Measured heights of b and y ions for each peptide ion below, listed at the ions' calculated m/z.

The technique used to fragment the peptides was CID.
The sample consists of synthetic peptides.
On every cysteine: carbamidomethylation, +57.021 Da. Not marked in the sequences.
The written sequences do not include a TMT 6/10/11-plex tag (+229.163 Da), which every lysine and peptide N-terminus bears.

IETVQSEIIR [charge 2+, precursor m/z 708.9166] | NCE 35
288.2030 (6) y(2)
343.2543 (40) b(1)
401.2871 (37) y(3)
472.2969 (60) b(2)
473.2718 (8) y(8)^2+
530.3297 (9) y(4)
573.3445 (40) b(3)
617.3617 (23) y(5)
672.4130 (58) b(4)
745.4203 (20) y(6)
800.4716 (45) b(5)
844.4887 (29) y(7)
887.5035 (22) b(6)
945.5364 (80) y(8)
1016.5461 (88) b(7)
1074.5790 (100) y(9)
1129.6302 (63) b(8)
1242.7142 (55) b(9)

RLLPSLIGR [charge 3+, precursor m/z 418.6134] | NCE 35
173.1159 (4) y(3)^2+
175.1190 (20) y(1)
193.6393 (46) b(1)^2+
229.6579 (3) y(4)^2+
232.1404 (15) y(2)
250.1813 (35) b(2)^2+
306.7234 (38) b(3)^2+
321.7003 (53) y(6)^2+
345.2245 (44) y(3)
355.2498 (14) b(4)^2+
378.2423 (1) y(7)^2+
386.2713 (8) b(1)
398.7657 (41) b(5)^2+
455.3078 (86) b(6)^2+
458.3085 (43) y(4)
499.3554 (4) b(2)
511.8498 (60) b(7)^2+
540.3605 (63) b(8)^2+
545.3406 (64) y(5)
612.4395 (12) b(3)
642.3933 (100) y(6)
755.4774 (10) y(7)
796.5242 (7) b(5)
868.5615 (6) y(8)
909.6083 (14) b(6)

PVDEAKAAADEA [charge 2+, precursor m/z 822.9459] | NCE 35
426.2914 (3) b(2)
452.7505 (1) y(7)^2+
541.3184 (26) b(3)
547.2358 (2) y(6)
549.8316 (9) b(6)^2+
585.3502 (11) b(7)^2+
620.8687 (18) b(8)^2+
656.3873 (13) b(9)^2+
659.8380 (1) y(11)^2+
670.3609 (6) b(4)
713.9008 (100) b(10)^2+
741.3980 (5) b(5)
778.4221 (21) b(11)^2+
904.4937 (2) y(7)
975.5308 (4) y(8)
1098.6559 (5) b(6)
1104.5735 (15) y(9)
1169.6930 (2) b(7)
1219.6003 (3) y(10)

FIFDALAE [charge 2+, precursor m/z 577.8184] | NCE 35
219.0975 (40) y(2)
332.1816 (5) y(3)
752.4180 (5) b(4)
778.3981 (5) y(7)
823.4551 (25) b(5)
936.5392 (100) b(6)
1007.5764 (40) b(7)

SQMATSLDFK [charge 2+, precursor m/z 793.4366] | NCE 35
317.2022 (4) b(1)
376.2757 (9) y(1)
445.2608 (10) b(2)
523.3442 (100) y(2)
576.3013 (13) b(3)
638.3711 (11) y(3)
647.3384 (15) b(4)
748.3861 (11) b(5)
751.4551 (5) y(4)
835.4181 (6) b(6)
838.4872 (11) y(5)
939.5349 (13) y(6)
948.5022 (5) b(7)
1010.5720 (12) y(7)
1063.5292 (80) b(8)
1141.6124 (8) y(8)
1210.5975 (6) b(9)
1269.6710 (3) y(9)

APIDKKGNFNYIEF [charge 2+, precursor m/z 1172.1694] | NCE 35
511.3441 (3) b(3)
626.3711 (42) b(4)
699.4578 (3) b(7)^2+
756.4792 (8) b(8)^2+
830.0135 (11) b(9)^2+
859.4875 (40) y(10)^2+
887.0350 (49) b(10)^2+
917.0010 (2) y(11)^2+
946.4305 (8) y(7)
968.5666 (49) b(11)^2+
983.6290 (4) b(5)
1003.4520 (1) y(8)
1022.0694 (51) y(13)^2+
1025.1086 (57) b(12)^2+
1089.6299 (100) b(13)^2+
1340.8868 (4) b(6)
1360.7098 (4) y(9)
1397.9083 (2) b(7)
1511.9513 (2) b(8)
1717.9678 (29) y(10)
1832.9948 (2) y(11)

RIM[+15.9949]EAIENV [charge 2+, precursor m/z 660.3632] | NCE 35
423.7389 (10) b(5)^2+
474.2558 (10) y(4)
480.2809 (20) b(6)^2+
544.8022 (60) b(7)^2+
545.2930 (30) y(5)
601.8237 (100) b(8)^2+
846.4705 (10) b(5)
959.5546 (10) b(6)
1088.5972 (10) b(7)